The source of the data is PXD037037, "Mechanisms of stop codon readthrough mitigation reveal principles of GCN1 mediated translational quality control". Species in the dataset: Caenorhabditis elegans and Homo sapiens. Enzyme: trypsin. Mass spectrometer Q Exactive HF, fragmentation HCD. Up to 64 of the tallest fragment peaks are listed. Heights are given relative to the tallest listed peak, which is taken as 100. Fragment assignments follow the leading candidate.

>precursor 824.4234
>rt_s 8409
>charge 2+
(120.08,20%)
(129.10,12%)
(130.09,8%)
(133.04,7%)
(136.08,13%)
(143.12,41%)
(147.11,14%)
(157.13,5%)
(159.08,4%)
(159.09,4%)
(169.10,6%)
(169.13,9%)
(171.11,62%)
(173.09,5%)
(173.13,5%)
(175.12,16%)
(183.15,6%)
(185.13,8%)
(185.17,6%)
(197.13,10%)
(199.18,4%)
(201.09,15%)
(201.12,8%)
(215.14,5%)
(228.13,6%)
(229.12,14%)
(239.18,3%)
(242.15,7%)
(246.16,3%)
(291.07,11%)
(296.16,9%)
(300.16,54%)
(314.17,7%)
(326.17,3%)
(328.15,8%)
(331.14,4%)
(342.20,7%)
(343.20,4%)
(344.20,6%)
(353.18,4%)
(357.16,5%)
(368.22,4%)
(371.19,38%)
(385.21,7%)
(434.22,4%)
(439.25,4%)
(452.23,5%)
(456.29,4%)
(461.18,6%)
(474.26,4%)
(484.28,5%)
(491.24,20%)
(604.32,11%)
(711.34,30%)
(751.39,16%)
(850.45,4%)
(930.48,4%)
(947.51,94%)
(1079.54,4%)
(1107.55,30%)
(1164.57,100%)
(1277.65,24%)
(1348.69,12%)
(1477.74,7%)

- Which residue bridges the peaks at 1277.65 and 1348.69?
  With a residue mass of 71.04, alanine (A) matches the gap of 71.04.

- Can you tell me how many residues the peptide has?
  16 residues in total.

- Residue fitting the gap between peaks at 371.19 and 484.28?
  Gap: 113.09 | Match: leucine or isoleucine (L/I) | Residue mass: 113.08

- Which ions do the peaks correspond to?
  - 175.12: y1+ +R
- 246.16: y2+ +A
- 434.22: y4+ +GM
- 491.24: y5+ +G
- 604.32: y6+ +L
- 751.39: y7+ +F
- 947.51: y9+ +PV
- 474.26: y9++
- 1107.55: y10+ +C[+57.0215]
- 1164.57: y11+ +G
- 1277.65: y12+ +L
- 1348.69: y13+ +A
- 1477.74: y14+ +E
- 171.11: b2+ +AV
- 300.16: b3+ +E
- 371.19: b4+ +A
- 484.28: b5+ +L
- 930.48: y9-NH3+
- 353.18: b4-H2O+
- 143.12: a2+
- 343.20: a4+
- 157.13: AL-CO internal
- 169.13: PV-CO internal
- 173.09: EA-CO internal
- 185.13: AL internal
- 197.13: PV internal
- 201.09: EA internal
- 201.12: VE-CO internal
- 228.13: LGG internal
- 229.12: VE internal
- 242.15: ALG internal
- 296.16: EAL-H2O internal
- 314.17: EAL internal
- 331.14: LGC[+57.0215] internal
- 344.20: PVF internal
- 357.16: C[+57.0215]PV internal
- 120.08: imm(F)
- 133.04: imm(C(cam))

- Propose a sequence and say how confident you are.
  AVEALGC[+57.0215]PVFLGGMAR
Confidence: 99%

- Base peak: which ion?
  That peak, m/z 1164.57, is y11+: the last 11 residues (GCPVFLGGMAR), charge 1+.